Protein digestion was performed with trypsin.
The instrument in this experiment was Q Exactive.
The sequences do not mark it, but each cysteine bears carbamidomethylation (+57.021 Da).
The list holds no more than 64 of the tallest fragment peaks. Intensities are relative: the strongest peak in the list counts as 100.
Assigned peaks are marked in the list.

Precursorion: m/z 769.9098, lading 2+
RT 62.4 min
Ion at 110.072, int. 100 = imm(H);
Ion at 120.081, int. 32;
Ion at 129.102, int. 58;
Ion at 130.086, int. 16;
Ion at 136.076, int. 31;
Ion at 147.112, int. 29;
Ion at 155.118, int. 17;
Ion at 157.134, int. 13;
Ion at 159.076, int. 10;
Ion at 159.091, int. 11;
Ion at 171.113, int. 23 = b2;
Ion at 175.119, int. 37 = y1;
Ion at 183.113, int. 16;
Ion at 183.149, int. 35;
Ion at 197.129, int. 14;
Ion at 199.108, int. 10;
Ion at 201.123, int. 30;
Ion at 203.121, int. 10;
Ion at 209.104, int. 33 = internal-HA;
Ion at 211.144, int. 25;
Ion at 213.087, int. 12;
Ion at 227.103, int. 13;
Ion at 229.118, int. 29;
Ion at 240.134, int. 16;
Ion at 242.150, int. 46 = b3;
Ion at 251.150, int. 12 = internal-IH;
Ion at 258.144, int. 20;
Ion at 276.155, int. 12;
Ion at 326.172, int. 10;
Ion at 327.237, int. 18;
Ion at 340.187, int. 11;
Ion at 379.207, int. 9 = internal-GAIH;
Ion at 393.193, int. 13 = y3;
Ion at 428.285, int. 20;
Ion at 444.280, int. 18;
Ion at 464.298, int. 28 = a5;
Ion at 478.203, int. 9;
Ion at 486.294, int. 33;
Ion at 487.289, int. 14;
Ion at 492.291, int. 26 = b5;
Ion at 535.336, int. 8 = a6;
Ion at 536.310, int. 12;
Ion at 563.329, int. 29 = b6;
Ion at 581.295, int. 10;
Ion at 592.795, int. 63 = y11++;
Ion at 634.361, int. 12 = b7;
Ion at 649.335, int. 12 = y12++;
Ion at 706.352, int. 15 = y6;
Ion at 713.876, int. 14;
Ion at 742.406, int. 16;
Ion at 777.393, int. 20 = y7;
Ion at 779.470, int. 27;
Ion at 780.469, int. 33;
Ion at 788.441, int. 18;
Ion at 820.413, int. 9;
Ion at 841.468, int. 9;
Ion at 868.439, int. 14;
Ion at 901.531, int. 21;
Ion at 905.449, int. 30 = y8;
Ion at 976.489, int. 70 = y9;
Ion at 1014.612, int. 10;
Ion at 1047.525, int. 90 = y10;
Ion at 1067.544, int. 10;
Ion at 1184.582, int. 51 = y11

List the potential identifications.
1. LGAIHAAQAALESMR (almost certain, 99%)